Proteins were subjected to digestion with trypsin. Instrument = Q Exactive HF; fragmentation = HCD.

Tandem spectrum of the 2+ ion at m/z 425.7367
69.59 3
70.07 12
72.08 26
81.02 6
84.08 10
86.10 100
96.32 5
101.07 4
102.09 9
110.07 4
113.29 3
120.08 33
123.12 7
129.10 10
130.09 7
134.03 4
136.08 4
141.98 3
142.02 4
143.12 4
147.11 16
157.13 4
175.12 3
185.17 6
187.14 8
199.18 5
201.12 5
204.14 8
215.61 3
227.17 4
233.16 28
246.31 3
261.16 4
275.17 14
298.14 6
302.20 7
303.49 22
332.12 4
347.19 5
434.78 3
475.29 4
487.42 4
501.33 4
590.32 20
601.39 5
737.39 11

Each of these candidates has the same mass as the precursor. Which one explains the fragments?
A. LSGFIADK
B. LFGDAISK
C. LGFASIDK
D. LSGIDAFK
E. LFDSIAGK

Which one? E, LFDSIAGK.

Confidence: secure
Annotated peaks: 84.08 imm(K-NH3) | 86.10 imm(L/I) | 120.08 imm(F) | 129.10 y1-H2O | 130.09 y1-NH3 | 147.11 y1 | 201.12 int(SI) | 204.14 y2 | 233.16 a2 | 261.16 b2 | 275.17 y3 | 475.29 y5 | 590.32 y6 | 737.39 y7